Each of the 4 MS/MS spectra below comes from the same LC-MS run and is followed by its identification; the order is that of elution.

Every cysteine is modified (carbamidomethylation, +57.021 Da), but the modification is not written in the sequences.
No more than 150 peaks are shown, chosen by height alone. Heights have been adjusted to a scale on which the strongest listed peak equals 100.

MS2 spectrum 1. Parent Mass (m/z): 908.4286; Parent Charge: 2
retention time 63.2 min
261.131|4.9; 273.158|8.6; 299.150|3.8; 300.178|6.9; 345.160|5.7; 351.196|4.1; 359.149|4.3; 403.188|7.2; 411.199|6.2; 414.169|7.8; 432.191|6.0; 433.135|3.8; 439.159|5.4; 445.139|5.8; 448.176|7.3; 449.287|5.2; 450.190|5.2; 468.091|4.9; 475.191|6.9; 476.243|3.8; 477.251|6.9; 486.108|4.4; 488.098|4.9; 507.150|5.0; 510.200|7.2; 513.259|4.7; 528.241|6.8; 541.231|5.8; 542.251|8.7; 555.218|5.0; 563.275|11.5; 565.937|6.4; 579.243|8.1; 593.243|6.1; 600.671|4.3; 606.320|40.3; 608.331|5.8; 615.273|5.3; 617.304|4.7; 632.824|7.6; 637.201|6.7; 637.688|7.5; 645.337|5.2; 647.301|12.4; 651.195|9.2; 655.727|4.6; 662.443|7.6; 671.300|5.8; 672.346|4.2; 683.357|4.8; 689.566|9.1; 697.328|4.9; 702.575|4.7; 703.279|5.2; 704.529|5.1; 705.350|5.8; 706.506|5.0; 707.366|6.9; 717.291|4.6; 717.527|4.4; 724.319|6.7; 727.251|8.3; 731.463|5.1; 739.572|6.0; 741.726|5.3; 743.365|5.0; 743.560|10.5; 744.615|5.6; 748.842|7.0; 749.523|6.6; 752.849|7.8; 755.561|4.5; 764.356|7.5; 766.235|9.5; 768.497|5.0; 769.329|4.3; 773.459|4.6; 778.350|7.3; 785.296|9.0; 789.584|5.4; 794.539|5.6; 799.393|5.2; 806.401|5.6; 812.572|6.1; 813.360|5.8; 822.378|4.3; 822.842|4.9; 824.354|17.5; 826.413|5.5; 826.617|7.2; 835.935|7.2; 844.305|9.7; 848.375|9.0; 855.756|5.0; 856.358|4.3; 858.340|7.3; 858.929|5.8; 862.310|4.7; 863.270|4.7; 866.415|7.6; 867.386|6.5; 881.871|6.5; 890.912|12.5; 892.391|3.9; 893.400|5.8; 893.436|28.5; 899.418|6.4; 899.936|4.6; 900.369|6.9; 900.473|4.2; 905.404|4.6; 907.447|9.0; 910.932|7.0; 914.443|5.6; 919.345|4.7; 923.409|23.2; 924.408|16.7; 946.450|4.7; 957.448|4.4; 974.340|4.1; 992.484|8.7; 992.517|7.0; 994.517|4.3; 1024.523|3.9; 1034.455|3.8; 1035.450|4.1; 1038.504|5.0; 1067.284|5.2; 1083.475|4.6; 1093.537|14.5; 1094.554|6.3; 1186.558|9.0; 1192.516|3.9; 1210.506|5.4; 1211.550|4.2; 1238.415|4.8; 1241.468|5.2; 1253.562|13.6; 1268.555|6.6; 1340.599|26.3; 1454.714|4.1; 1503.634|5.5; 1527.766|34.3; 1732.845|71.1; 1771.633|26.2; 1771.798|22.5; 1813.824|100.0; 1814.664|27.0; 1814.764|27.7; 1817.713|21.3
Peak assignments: 606.320 [y6] | 893.436 [y9] | 1340.599 [y13] | 923.409 [b9] | 824.354 [b8] | 924.408 [b9 iso1] | 1093.537 [y11] | 1253.562 [y12] | 563.275 [b6] | 992.517 [y10] | 707.366 [y7] | 899.418 [parent-H2O^2] | 345.160 [b4-H2O] | 806.401 [y16^2] | 905.404 [b9-H2O] | 351.196 [y3] | 1035.450 [b10-H2O iso1] | 1192.516 [b12-H2O] | 476.243 [b5] | 1034.455 [b10-H2O]
First choice: GFSAISCTVEGTPASFGK
P(correct): 90%

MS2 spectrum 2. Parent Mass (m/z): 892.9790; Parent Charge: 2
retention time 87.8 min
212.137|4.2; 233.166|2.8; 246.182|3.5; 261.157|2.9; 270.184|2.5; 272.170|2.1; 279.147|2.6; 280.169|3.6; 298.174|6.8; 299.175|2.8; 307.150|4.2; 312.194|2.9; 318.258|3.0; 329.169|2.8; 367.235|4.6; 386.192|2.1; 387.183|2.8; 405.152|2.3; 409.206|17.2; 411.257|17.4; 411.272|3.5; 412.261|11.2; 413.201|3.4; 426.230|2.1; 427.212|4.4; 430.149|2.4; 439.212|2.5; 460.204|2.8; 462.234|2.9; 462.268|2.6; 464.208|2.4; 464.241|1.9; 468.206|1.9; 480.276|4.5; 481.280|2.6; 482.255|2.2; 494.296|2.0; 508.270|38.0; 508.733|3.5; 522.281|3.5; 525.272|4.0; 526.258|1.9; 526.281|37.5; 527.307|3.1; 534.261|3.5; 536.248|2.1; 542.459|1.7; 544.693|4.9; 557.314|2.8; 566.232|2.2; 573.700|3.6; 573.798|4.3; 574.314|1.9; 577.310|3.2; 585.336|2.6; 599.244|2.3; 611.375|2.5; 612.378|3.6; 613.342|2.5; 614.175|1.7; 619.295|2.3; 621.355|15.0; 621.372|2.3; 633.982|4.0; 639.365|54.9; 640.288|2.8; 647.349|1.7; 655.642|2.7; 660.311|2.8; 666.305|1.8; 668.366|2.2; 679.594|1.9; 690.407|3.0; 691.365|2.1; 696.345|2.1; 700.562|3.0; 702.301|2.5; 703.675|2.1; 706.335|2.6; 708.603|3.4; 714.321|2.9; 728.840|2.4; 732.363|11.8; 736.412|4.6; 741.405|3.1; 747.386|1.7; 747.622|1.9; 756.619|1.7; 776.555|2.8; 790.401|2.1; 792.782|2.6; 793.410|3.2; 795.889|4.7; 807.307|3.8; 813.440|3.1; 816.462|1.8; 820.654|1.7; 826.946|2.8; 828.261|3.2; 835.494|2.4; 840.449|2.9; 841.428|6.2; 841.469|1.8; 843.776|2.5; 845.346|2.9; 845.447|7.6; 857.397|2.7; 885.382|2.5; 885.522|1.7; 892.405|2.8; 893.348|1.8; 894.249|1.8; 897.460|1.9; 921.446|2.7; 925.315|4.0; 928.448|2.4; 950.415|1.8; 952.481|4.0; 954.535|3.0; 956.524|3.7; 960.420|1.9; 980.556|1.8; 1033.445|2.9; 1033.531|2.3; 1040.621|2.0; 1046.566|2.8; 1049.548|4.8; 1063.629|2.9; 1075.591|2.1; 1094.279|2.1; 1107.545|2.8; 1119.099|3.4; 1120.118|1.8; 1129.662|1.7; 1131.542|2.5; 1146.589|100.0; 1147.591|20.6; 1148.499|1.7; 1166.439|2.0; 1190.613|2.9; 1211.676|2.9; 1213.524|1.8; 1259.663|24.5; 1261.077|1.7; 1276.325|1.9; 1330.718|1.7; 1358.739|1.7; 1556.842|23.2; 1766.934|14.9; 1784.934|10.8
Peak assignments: 1146.589 [y11] | 639.365 [b6] | 508.270 [b5-H2O] | 526.281 [b5] | 1259.663 [y12] | 1556.842 [y15] | 1147.591 [y11 iso1] | 411.257 [LPTV internal] | 409.206 [b4-H2O] | 621.355 [b6-H2O] | 1784.934 [parent] | 298.174 [a3] | 1049.548 [y10] | 736.412 [b7] | 427.212 [b4] | 573.798 [y11^2] | 525.272 [y10^2] | 952.481 [y9] | 534.261 [y5] | 826.946 [y16-NH3^2] | 299.175 [a3 iso1] | 647.349 [y6] | 1358.739 [y13]
First choice: DLPTVLPPGFTIGAVCK
P(correct): 90%

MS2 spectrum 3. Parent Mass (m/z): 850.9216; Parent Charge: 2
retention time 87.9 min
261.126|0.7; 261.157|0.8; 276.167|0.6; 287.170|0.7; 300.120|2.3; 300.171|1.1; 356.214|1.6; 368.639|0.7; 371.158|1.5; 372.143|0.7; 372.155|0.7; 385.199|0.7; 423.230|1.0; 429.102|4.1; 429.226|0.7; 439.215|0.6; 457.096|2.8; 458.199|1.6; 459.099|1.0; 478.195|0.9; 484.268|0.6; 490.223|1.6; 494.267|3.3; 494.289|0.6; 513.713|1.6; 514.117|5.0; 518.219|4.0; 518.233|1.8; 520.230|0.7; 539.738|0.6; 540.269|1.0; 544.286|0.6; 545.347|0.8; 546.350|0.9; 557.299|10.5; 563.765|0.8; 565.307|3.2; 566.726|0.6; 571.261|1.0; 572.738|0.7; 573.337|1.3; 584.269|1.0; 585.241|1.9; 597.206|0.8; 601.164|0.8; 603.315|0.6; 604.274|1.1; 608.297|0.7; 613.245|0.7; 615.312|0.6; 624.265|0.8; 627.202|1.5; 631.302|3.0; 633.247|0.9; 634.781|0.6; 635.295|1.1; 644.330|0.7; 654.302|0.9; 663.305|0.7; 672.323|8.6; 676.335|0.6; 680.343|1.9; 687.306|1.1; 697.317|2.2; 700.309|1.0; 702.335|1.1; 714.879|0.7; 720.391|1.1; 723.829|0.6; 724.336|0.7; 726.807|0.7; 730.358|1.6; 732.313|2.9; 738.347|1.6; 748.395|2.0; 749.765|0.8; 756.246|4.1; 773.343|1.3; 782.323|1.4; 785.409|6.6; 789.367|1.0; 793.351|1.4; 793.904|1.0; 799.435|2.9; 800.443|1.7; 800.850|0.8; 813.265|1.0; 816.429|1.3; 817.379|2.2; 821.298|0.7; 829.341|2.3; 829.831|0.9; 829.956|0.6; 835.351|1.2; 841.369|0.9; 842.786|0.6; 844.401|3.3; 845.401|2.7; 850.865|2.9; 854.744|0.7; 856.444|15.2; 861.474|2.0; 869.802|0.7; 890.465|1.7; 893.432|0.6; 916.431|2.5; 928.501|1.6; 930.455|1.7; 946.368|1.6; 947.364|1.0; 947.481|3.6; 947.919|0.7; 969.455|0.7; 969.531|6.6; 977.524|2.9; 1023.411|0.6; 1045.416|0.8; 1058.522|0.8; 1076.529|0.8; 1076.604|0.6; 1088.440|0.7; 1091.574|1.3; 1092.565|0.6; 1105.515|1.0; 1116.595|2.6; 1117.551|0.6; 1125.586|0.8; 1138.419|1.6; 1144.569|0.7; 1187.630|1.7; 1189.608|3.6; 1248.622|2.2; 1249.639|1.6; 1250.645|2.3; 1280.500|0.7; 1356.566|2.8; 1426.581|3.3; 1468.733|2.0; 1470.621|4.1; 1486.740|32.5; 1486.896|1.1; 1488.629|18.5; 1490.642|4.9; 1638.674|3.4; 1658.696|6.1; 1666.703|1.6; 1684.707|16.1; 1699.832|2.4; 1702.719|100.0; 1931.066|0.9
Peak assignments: 1486.740 [y14] | 856.444 [y8] | 557.299 [y5] | 672.323 [y6] | 785.409 [y7] | 969.531 [y9] | 518.219 [PSDAF internal] | 631.302 [PSDAFI internal] | 732.313 [b7] | 1116.595 [y10] | 916.431 [b9] | 1468.733 [y14-H2O] | 585.241 [b6] | 1187.630 [y11] | 540.269 [y5-NH3]
First choice: DVPSDAFIALDPLGDR
P(correct): 99%

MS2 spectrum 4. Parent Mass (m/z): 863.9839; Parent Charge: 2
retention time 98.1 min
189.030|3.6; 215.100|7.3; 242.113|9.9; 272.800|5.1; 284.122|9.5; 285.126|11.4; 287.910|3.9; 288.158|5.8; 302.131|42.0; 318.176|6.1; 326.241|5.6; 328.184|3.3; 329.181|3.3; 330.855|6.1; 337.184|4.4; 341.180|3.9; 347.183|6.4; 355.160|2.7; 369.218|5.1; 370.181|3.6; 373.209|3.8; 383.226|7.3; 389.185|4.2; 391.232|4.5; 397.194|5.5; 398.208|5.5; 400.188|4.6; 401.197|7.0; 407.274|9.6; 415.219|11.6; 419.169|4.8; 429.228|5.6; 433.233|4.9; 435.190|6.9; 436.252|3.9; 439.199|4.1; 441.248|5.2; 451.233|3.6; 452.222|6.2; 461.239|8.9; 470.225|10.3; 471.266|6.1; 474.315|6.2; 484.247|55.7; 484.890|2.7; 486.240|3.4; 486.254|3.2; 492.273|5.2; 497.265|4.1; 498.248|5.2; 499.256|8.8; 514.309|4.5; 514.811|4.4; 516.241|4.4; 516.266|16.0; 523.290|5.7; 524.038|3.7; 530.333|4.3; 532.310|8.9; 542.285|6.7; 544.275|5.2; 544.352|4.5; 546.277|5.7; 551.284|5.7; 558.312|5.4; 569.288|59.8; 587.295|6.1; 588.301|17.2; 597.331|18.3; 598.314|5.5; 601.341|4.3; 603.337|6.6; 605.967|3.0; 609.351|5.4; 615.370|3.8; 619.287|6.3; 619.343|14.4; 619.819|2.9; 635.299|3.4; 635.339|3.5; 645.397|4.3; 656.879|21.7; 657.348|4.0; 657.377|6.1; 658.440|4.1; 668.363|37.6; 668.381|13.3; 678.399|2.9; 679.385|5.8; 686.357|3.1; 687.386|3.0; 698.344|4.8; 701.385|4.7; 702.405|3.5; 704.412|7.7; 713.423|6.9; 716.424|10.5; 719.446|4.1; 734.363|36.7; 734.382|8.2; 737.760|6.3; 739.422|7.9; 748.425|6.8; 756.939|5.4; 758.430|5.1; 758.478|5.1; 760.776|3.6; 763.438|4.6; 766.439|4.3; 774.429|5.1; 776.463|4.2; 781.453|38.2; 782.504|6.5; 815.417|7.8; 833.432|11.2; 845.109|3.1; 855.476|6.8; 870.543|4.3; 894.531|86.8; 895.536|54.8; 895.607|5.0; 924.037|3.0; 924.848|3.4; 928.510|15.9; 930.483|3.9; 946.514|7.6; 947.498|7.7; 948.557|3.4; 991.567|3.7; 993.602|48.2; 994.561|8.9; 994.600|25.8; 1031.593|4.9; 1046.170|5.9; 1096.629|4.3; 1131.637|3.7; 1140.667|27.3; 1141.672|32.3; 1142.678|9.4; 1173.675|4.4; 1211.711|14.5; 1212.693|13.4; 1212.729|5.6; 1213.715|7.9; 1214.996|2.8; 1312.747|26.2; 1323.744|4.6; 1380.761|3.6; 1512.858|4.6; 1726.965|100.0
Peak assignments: 1726.965 [parent] | 894.531 [y8] | 569.288 [b6-H2O] | 484.247 [y4] | 895.536 [y8 iso1] | 993.602 [y9] | 302.131 [b3] | 781.453 [y7] | 668.363 [y6] | 734.363 [b7] | 1141.672 [y10 iso1] | 1140.667 [y10] | 1312.747 [y12] | 994.600 [y9 iso1] | 656.879 [y12^2] | 597.331 [y5] | 516.266 [b5] | 928.510 [b9-H2O] | 1211.711 [y11] | 415.219 [b4] | 833.432 [b8] | 284.122 [b3-H2O] | 1142.678 [y10 iso2] | 815.417 [b8-H2O] | 704.412 [y13-H2O^2] | 946.514 [b9] | 215.100 [b2] | 713.423 [y13^2] | 748.425 [y14-NH3^2] | 855.476 [parent-NH3^2] | 347.183 [y3] | 657.377 [y12^2 iso1] | 318.176 [AFV internal] | 587.295 [b6] | 326.241 [VLI internal] | 756.939 [y14^2] | 498.248 [b5-H2O] | 763.438 [y7-H2O] | 1512.858 [y14] | 1380.761 [b13] | 329.181 [y3-H2O]
First choice: DVSLTAFVLIALHEAK
P(correct): 99%

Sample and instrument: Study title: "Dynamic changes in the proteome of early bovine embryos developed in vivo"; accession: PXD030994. Source species: Bos taurus. Sample conditions: strain: Holstein (donor dams); material: pooled embryos; setting: developed in vivo; time: blastocyst. Peptides were produced with trypsin as the protease. Instrument used: timsTOF Pro.